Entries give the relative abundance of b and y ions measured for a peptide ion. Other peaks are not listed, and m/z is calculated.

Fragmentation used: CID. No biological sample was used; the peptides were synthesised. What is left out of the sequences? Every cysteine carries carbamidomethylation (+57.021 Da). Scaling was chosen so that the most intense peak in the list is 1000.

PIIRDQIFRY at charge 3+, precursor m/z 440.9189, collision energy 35
211.144|40 "b2"
298.182|20 "b5++"
362.211|20 "b6++"
485.251|40 "y3"
499.264|40 "y7++"
555.806|1000 "y8++"
598.335|10 "y4"
612.348|240 "y9++"
723.415|10 "b6"
726.393|10 "y5"

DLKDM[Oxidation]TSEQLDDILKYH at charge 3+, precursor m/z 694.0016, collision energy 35
229.118|24 "b2"
310.141|12 "b5++"
319.140|110 "y2"
337.205|37 "y5++"
357.213|24 "b3"
394.719|110 "y6++"
447.235|110 "y3"
452.232|73 "y7++"
468.703|24 "b8++"
472.240|49 "b4"
508.774|98 "y8++"
532.732|49 "b9++"
560.319|281 "y4"
572.803|73 "y9++"
589.274|73 "b10++"
619.276|61 "b5"
637.325|73 "y10++"
646.787|73 "b11++"
673.403|1000 "y5"
680.841|49 "y11++"
704.301|37 "b12++"
720.323|73 "b6"
731.365|98 "y12++"
760.843|61 "b13++"
788.430|183 "y6"
804.882|85 "y13++"
807.355|49 "b7"
817.385|61 "b14++"
862.396|524 "y14++"
881.432|24 "b15++"
903.457|317 "y7"
926.443|244 "y15++"
936.398|110 "b8"
962.964|195 "b16++"
1016.541|110 "y8"
1064.456|98 "b9"
1144.600|12 "y9"
1177.541|37 "b10"
1292.568|37 "b11"
1407.594|37 "b12"

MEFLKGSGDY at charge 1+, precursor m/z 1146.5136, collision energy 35
408.159|500 "b3"
498.183|20 "y5"
521.243|280 "b4"
626.278|500 "y6"
649.338|110 "b5"
706.359|230 "b6"
739.362|210 "y7"
793.391|270 "b7"
850.413|150 "b8"
886.430|410 "y8"
965.440|1000 "b9"
1015.473|20 "y9"

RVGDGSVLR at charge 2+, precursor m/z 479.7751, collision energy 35
175.119|150 "y1"
237.655|10 "y4++"
288.203|20 "y2"
313.198|20 "b3"
387.271|20 "y3"
392.719|20 "b8++"
401.725|20 "y8++"
428.225|920 "b4"
474.303|40 "y4"
531.325|1000 "y5"
572.279|30 "b6"
646.352|20 "y6"
671.347|220 "b7"
703.373|90 "y7"
784.431|270 "b8"
802.442|160 "y8"

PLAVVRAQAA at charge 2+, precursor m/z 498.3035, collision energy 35
161.092|10 "y2"
211.144|260 "b2"
282.181|260 "b3"
354.232|40 "b7++"
357.716|10 "y7++"
360.188|20 "y4"
381.250|220 "b4"
393.235|10 "y8++"
418.261|360 "b8++"
449.777|30 "y9++"
453.780|510 "b9++"
480.318|250 "b5"
516.289|140 "y5"
615.357|500 "y6"
636.419|70 "b6"
707.456|50 "b7"
714.426|320 "y7"
785.463|1000 "y8"
835.515|110 "b8"
898.547|80 "y9"

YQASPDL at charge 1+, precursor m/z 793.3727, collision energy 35
247.129|30 "y2"
292.129|380 "b2"
344.182|920 "y3"
363.166|110 "b3"
431.214|390 "y4"
450.198|1000 "b4"
502.251|330 "y5"
547.251|40 "b5"
630.309|20 "y6"
662.278|240 "b6"

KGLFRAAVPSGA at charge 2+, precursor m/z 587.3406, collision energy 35
234.108|30 "y3"
299.208|30 "b3"
331.161|500 "y4"
337.211|40 "b6++"
422.264|40 "b8++"
430.230|70 "y5"
438.240|10 "y9++"
446.276|20 "b4"
470.790|120 "b9++"
494.782|10 "y10++"
501.267|20 "y6"
514.306|180 "b10++"
523.293|40 "y11++"
542.817|650 "b11++"
572.304|50 "y7"
602.377|20 "b5"
673.414|40 "b6"
728.405|30 "y8"
744.452|90 "b7"
843.520|1000 "b8"
875.473|40 "y9"
988.557|40 "y10"
1045.579|150 "y11"

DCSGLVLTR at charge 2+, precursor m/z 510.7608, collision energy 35
175.119|30 "y1"
276.065|540 "b2"
363.097|90 "b3"
389.251|540 "y3"
420.118|50 "b4"
453.247|60 "y8++"
488.319|600 "y4"
533.202|280 "b5"
601.403|120 "y5"
632.271|300 "b6"
658.425|370 "y6"
745.355|1000 "b7"
846.403|50 "b8"

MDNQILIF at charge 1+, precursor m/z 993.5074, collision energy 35
489.176|20 "b4"
602.260|150 "b5"
715.344|300 "b6"
828.428|1000 "b7"
862.467|30 "y7"

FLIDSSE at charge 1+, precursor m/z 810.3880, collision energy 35
235.092|50 "y2"
261.160|240 "b2"
322.124|80 "y3"
374.244|130 "b3"
437.151|340 "y4"
489.271|690 "b4"
550.235|1000 "y5"
576.303|750 "b5"
663.320|840 "y6"

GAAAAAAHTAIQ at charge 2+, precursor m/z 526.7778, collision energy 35
260.160|180 "y2"
271.140|30 "b4"
342.177|50 "b5"
397.201|40 "b10++"
413.214|70 "b6"
427.230|30 "y9++"
432.245|40 "y4"
453.743|100 "b11++"
462.749|50 "y10++"
484.251|60 "b7"
498.267|70 "y11++"
569.304|40 "y5"
621.310|50 "b8"
640.341|70 "y6"
711.378|90 "y7"
722.358|30 "b9"
782.416|70 "y8"
793.395|400 "b10"
853.453|20 "y9"
906.479|1000 "b11"